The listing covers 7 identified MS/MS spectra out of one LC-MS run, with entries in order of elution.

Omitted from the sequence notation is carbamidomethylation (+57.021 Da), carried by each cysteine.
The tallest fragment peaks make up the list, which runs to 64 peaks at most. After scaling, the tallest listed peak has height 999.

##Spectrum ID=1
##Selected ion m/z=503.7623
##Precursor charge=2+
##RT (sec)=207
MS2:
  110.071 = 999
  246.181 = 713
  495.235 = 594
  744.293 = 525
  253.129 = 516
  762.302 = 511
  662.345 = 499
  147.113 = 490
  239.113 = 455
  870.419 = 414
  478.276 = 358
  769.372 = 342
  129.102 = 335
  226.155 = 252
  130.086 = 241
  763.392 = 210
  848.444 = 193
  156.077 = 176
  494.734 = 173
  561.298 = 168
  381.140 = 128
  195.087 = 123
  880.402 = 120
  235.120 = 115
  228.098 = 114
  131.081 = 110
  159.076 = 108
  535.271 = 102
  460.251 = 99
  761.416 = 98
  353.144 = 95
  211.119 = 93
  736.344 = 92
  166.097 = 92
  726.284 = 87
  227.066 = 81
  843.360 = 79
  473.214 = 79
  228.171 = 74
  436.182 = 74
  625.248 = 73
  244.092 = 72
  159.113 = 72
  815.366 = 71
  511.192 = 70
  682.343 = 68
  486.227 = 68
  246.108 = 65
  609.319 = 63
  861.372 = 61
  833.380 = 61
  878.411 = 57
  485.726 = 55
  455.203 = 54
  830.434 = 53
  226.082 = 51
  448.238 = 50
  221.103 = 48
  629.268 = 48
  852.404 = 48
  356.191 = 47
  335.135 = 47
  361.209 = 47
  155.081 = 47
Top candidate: SASVTTSPTR [fairly confident, 90%]
Modifications: none | Precursor mass error: +1.0 ppm | Bond coverage: 5 of 9 | Stretches of unproven order: S1-A2, S7-R10
Annotated peaks: a2+ (131.081), b2+ (159.076), b3-H2O+ (228.098), b3+ (246.108), y3-NH3+ (356.191), y4+ (460.251), y5+ (561.298), y6+ (662.345), y7+ (761.416), y8-H2O+ (830.434), y8+ (848.444)
Probably mixed in: HTSFSSDVK/2 at m/z 504.24, with y1+ (147.113), b2+ (239.113), y2+ (246.181), y3+ (361.209), y4+ (448.238), b4+ (473.214), y5+ (535.271), y6+ (682.343), b7+ (762.302), y7+ (769.372), b8+ (861.372), y8+ (870.419)

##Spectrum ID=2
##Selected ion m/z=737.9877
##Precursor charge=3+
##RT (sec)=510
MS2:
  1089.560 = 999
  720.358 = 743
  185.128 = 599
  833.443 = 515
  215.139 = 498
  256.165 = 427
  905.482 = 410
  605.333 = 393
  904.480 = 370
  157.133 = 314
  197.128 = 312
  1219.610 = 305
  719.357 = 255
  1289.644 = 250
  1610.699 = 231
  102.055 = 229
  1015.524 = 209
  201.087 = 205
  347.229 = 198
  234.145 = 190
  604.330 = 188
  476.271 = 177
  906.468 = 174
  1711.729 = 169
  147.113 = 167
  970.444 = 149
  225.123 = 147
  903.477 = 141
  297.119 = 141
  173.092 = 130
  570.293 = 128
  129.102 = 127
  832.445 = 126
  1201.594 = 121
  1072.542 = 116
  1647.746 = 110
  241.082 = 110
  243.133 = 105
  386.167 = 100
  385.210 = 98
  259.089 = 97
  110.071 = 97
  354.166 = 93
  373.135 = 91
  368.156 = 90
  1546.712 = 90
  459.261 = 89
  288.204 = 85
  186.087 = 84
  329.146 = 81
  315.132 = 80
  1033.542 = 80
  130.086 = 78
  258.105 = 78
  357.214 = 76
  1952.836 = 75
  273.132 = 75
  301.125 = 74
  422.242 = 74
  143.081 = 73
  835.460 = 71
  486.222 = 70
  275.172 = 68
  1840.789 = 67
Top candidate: ELEETSEETGHWQSM(ox)FQK [fairly confident, 90%]
Modifications: oxidation on M15 | Precursor mass error: -0.6 ppm | Bond coverage: 8 of 17 | Stretches of unproven order: E1-L2, S6-H11, W12-M15
Annotated peaks: a1+ (102.055), imm H (110.071), y1-H2O+ (129.102), y1-NH3+ (130.086), y1+ (147.113), a2+ (215.139), b2-H2O+ (225.123), b2+ (243.133), y2+ (275.172), b3-H2O+ (354.166), y3+ (422.242), y7+ (970.444), y13+ (1610.699), y14-CH4SO+ (1647.746), y14+ (1711.729), y15+ (1840.789)

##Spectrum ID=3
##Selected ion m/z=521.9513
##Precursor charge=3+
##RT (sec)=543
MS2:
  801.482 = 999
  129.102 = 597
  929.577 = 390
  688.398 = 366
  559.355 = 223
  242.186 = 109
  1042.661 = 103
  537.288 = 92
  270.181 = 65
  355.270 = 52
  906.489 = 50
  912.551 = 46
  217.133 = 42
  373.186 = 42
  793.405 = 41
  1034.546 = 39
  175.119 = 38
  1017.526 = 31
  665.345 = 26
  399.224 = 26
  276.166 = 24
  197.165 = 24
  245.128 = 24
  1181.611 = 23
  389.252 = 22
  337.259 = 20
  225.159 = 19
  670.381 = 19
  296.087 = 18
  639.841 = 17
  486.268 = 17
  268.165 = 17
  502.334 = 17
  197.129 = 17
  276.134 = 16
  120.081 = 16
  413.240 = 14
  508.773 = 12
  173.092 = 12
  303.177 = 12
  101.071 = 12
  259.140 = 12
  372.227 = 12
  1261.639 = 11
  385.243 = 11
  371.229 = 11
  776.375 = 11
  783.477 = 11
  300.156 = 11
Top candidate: ATIPFQLQQPHQR [fairly confident, 90%]
Modifications: none | Precursor mass error: +0.2 ppm | Bond coverage: 10 of 12 | Stretches of unproven order: A1-T2, P10-H11
Annotated peaks: imm Q (101.071), imm F (120.081), b2+ (173.092), y1+ (175.119), b3-H2O+ (268.165), y2+ (303.177), y4+ (537.288), y10++ (639.841), y5+ (665.345), y6-NH3+ (776.375), y6+ (793.405), y7+ (906.489), y8-NH3+ (1017.526), y8+ (1034.546), y9+ (1181.611), y10-NH3+ (1261.639)

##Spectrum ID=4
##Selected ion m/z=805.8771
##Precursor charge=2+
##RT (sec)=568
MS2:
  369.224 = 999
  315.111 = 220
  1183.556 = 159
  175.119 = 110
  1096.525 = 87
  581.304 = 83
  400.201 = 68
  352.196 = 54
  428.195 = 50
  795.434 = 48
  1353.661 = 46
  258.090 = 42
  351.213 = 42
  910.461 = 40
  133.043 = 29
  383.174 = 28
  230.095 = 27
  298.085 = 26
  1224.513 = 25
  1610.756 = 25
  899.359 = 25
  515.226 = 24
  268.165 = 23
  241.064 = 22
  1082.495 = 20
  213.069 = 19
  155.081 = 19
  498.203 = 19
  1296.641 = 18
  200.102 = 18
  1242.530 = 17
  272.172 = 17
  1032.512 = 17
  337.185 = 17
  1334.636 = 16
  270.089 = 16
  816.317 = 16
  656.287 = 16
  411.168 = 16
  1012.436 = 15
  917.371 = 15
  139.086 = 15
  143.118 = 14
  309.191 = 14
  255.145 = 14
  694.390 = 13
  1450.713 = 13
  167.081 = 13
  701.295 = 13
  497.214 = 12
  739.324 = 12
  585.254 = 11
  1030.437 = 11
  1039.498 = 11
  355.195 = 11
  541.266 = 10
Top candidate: CPGLSGEDTIPDPPR [confident, 99%]
Modifications: only the fixed ones | Precursor mass error: -0.6 ppm | Bond coverage: 13 of 14 | Stretches of unproven order: P11-D12
Annotated peaks: a1+ (133.043), PG internal (155.081), y1+ (175.119), a2+ (230.095), y2-NH3+ (255.145), b2+ (258.090), PGL internal (268.165), y2+ (272.172), b3+ (315.111), y3-H2O+ (351.213), y3-NH3+ (352.196), PGLS internal (355.195), y3+ (369.224), a4+ (400.201), b4+ (428.195), b5-H2O+ (497.214), b5+ (515.226), y5+ (581.304), y6+ (694.390), b7+ (701.295), y7+ (795.434), b8+ (816.317), b9-H2O+ (899.359), y8+ (910.461), b9+ (917.371), b10-H2O+ (1012.436), y9+ (1039.498), y10+ (1096.525), y11+ (1183.556), b12-H2O+ (1224.513), b12+ (1242.530), y12+ (1296.641), y13+ (1353.661), y14+ (1450.713)

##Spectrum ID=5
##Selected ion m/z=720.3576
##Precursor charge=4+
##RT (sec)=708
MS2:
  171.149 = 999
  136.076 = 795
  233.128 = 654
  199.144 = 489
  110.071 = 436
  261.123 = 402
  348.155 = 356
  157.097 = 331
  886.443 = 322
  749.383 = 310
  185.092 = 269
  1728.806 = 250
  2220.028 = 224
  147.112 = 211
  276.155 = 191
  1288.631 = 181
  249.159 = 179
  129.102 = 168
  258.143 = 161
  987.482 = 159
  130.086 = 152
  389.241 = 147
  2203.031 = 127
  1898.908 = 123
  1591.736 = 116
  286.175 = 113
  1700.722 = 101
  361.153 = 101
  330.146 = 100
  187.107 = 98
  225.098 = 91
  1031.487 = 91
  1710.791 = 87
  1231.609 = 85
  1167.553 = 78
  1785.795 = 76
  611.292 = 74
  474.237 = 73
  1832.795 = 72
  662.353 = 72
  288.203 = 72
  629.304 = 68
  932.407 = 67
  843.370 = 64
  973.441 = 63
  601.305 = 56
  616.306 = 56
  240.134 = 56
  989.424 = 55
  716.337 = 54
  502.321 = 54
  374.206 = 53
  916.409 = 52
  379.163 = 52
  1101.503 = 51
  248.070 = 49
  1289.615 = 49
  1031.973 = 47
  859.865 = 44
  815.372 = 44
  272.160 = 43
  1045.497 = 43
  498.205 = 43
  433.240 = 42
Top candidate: VVSPYLGTYGLHSSEGPFTHSCILEK [confident, 99%]
Modifications: only the fixed ones | Precursor mass error: +0.2 ppm | Bond coverage: 17 of 25 | Stretches of unproven order: P4-L6, G7-T8, G10-L11, S13-E15, P17-F18
Annotated peaks: imm H (110.071), y1-H2O+ (129.102), y1-NH3+ (130.086), imm Y (136.076), y1+ (147.112), SP-CO internal (157.097), a2+ (171.149), SP internal (185.092), VS internal (187.107), b2+ (199.144), HS internal (225.098), PY-CO internal (233.128), SC internal (248.070), y2-H2O+ (258.143), PY internal (261.123), LGT internal (272.160), y2+ (276.155), b3+ (286.175), SPY-H2O internal (330.146), SPY internal (348.155), SCI internal (361.153), PYL internal (374.206), GTYG internal (379.163), y3+ (389.241), SCIL internal (474.237), y4+ (502.321), y10++ (616.306), y5+ (662.353), y6+ (749.383), y7+ (886.443), y8+ (987.482), y18++ (1031.487), y10+ (1231.609), y11+ (1288.631), y14+ (1591.736), y15-H2O+ (1710.791), y15+ (1728.806), y17+ (1898.908), y20+ (2220.028)

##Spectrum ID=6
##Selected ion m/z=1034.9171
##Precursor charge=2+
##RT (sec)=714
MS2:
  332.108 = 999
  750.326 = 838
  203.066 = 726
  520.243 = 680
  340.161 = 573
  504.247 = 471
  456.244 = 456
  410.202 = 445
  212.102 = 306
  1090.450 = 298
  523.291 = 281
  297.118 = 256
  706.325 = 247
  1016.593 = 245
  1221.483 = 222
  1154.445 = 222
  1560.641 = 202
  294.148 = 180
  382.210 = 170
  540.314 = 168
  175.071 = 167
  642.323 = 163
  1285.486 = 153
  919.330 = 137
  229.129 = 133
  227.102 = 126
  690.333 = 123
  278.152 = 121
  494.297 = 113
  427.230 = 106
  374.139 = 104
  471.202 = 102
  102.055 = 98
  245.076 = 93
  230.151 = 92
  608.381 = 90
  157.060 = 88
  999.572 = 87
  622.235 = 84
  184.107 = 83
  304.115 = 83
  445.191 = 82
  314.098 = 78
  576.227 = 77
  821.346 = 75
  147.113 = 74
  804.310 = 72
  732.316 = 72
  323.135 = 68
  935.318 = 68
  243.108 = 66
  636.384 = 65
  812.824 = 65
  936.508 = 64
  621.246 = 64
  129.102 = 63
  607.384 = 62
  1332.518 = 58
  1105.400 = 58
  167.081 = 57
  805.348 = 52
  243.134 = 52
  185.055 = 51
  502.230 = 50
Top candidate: SDELPNQMSMDDWPEM(ox)K [fairly confident, 90%]; alternatively SDELPNQMSM(ox)DDWPEMK [doubtful, 5%]
Modifications: oxidation on M16 | Precursor mass error: -1.3 ppm | Bond coverage: 10 of 16 | Stretches of unproven order: S1-D2, P5-Q7, S9-D11, P14-E15
Annotated peaks for the first candidate: imm E (102.055), y1-H2O+ (129.102), y1+ (147.113), a2+ (175.071), b2-H2O+ (185.055), b2+ (203.066), y2-CH4SO+ (230.151), y2+ (294.148), a3+ (304.115), b3-H2O+ (314.098), b3+ (332.108), PNQ internal (340.161), PEM(ox) internal (374.139), b4+ (445.191), y4-CH4SO+ (456.244), PNQM internal (471.202), y4-H2O+ (502.230), y4+ (520.243), y5-CH4SO+ (642.323), y5+ (706.325), y13++ (812.824), y6+ (821.346), y9-CH4SO+ (1090.450), y9+ (1154.445), y10-CH4SO+ (1221.483), y10+ (1285.486), y13-CH4SO+ (1560.641)

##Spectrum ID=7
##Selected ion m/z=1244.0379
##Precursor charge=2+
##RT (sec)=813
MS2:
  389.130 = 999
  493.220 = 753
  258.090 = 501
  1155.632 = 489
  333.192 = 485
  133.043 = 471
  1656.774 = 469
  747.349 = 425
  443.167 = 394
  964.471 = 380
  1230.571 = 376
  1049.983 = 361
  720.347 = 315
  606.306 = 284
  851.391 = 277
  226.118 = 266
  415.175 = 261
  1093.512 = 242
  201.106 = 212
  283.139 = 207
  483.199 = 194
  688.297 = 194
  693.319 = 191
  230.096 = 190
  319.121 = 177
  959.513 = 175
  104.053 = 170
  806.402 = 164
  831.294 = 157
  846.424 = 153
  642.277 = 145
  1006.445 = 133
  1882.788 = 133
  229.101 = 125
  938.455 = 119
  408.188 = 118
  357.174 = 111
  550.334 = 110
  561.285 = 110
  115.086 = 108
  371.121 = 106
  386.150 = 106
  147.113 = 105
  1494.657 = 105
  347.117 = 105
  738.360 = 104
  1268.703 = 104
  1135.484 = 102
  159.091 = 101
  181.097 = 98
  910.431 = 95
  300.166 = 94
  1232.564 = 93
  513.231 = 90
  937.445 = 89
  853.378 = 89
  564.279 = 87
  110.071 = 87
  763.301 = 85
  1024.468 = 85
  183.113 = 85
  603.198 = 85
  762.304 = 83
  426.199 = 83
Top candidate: MPCPQGCPESLHELMNLCWK [confident, 99%]
Modifications: only the fixed ones | Precursor mass error: -2.4 ppm | Bond coverage: 12 of 19 | Stretches of unproven order: M1-P2, P4-C7, P8-L11
Annotated peaks: imm M (104.053), imm H (110.071), imm C(cam) (133.043), y1+ (147.113), imm W (159.091), a2+ (201.106), PQ internal (226.118), b2+ (229.101), PC-CO internal (230.096), PC internal (258.090), PQG internal (283.139), CW-CO internal (319.121), y2+ (333.192), CW internal (347.117), b3-H2O+ (371.121), CPQ internal (386.150), b3+ (389.130), CPQG internal (443.167), PCPQ internal (483.199), y3+ (493.220), PESLH internal (564.279), y4+ (606.306), PESLHE internal (693.319), y5+ (720.347), b13++ (762.304), b7+ (831.294), y6+ (851.391), y7+ (964.471), y17++ (1049.983), y8+ (1093.512), y9+ (1230.571), y13+ (1656.774)

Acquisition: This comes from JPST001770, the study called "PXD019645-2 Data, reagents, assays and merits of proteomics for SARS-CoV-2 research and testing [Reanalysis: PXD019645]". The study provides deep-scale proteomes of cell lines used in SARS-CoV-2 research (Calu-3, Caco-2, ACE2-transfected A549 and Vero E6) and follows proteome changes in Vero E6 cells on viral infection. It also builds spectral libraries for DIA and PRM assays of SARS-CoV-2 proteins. The enzyme used for digestion was trypsin. Spectra from Orbitrap Fusion Lumos.